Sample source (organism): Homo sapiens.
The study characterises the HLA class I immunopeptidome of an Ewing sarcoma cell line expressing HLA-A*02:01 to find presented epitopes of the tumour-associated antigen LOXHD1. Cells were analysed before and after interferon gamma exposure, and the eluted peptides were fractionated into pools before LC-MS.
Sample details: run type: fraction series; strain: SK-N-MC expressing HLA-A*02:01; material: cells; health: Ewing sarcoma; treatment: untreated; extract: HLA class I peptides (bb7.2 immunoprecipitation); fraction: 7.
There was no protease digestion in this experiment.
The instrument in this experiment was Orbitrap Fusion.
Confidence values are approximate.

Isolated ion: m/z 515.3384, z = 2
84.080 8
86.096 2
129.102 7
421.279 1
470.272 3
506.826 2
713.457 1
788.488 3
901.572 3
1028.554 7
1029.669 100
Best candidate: KLKKELTGL, fairly confident
PTMs: none
Monoisotopic mass: 1028.6594 Da
Mass error: +2.8 ppm
Bond coverage: 3 of 8
From protein: E3 ubiquitin-protein ligase TRAF7 (TRAF7, Q6Q0C0)
Position in protein: 511-519
Species: Homo sapiens
Matched peaks:
  788.488 y7
  901.572 y8
  421.279 b7++
  506.826 parent-NH3++
  1029.669 parent
  84.080 imm. K-NH3
  86.096 imm. L/I